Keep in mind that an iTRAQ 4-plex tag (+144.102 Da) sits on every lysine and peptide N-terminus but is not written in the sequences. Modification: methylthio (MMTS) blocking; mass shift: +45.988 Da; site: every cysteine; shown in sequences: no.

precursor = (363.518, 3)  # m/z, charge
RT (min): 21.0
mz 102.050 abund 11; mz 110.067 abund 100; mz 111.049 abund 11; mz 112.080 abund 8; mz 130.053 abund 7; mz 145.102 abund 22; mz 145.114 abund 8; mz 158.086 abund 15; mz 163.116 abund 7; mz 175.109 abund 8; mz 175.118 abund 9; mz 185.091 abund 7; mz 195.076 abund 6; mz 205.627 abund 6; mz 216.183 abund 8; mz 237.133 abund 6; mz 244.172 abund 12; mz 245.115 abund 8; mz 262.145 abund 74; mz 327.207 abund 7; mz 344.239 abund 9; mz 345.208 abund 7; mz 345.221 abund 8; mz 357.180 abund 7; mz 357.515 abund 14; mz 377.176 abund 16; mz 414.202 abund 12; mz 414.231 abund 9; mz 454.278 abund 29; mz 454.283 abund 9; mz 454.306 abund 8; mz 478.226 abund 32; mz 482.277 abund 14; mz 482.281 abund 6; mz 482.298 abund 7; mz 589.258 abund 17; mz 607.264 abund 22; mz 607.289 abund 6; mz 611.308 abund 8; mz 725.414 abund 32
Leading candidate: VTHETDSR [near certain, 99%]
PTMs: only the fixed ones; Molecular formula: C41[13C]3H73N14[15N]O17; Calculated monoisotopic mass: 1087.5380 Da; Matched intensity: 25%; Cleavages seen: 6 of 7; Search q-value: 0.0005; Observed mass: 1087.532 Da; Order not shown by the fragments: V1-T2
Matched peaks: 175.118 y1+, 377.176 y3+, 478.226 y4+, 607.264 y5+, 345.221 b2+, 482.281 b3+, 414.202 b6++, 589.258 y5-H2O+, 216.183 a1+, 454.283 a3+, 357.515 precursor-H2O+++

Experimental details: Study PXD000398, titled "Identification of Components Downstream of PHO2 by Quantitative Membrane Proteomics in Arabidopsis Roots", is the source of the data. Sample from Arabidopsis thaliana. Experimental condition: material: root; fraction: SCX fraction 48. Digestion of the proteins employed trypsin. Data acquired on TripleTOF 5600.